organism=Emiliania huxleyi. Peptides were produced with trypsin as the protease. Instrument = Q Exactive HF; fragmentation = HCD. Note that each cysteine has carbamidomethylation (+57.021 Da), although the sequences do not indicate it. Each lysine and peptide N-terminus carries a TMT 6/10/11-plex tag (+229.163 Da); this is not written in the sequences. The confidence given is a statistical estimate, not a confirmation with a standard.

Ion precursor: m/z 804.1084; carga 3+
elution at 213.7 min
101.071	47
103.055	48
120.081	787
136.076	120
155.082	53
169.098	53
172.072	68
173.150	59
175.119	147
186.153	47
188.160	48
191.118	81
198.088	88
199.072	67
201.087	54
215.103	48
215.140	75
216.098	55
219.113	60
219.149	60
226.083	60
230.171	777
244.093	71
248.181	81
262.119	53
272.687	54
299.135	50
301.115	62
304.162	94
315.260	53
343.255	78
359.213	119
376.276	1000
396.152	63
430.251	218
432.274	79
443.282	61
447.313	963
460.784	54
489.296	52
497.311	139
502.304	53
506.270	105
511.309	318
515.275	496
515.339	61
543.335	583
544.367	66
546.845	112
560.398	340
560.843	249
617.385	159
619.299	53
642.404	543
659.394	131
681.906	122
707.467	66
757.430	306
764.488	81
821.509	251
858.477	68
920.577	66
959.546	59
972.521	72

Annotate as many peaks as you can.
y(1)+ 376.28; y(2)+ 447.31; immonium F 120.08; intact tag 230.17; b(3)+ 543.34; b(4)+ 642.40; y(3)+ 560.40; b(5)+ 757.43; y(6)+ 821.51; b(2)+ 430.25; b(1)+ 359.21; internal TN-H2O 198.09; internal AF-CO 191.12; y(5)+ 764.49; b(7)+ 972.52; internal AGD 244.09; internal NG 172.07; b(6)+ 858.48; y(7)+ 920.58; y(4)+ 707.47; internal GAGD 301.12; a(3)+ 515.34; internal AF 219.11; internal TN 216.10; internal GGF 262.12; internal VD 215.10

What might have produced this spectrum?
  EALVDTNGAGDAFVGGFLAK	confident

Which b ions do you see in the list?
b1, b2, b3, b4, b5, b6 and b7.

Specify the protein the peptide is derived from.
Adenosine kinase (EMIHUDRAFT_434127, R1F2Z0), residues 284 to 303.

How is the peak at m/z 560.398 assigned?
That's y(3)+ at m/z 560.398, in other words the last 3 residues (LAK), charge 1+.